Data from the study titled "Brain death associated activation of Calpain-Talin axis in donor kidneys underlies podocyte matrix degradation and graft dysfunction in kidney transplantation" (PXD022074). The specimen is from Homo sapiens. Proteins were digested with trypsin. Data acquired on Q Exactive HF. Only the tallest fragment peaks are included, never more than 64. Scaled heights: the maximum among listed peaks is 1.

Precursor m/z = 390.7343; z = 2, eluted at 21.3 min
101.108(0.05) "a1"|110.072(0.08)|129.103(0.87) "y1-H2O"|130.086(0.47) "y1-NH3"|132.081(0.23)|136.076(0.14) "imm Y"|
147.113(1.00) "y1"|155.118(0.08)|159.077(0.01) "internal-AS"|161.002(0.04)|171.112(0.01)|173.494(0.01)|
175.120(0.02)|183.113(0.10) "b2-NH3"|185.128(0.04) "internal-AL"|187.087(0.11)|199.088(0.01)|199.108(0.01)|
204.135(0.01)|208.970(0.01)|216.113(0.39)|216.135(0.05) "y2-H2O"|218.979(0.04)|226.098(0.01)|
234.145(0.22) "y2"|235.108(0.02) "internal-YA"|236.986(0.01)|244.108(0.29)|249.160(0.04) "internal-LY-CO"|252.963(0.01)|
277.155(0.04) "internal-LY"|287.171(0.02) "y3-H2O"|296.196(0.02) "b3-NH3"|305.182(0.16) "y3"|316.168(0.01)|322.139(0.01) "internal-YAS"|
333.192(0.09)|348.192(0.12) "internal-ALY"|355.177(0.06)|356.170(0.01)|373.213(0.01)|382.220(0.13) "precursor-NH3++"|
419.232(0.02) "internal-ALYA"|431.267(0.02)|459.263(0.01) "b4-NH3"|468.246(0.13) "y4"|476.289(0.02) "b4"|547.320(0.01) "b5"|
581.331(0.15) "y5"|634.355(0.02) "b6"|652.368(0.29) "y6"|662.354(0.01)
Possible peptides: {"KALYASK": "99%"}
Chemical formula: C36H61N9O10
Calculated mass: 779.4541 Da
Explained intensity: 72%
Backbone bonds with an ion: 6 of 6
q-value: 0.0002
Measured neutral mass: 779.454 Da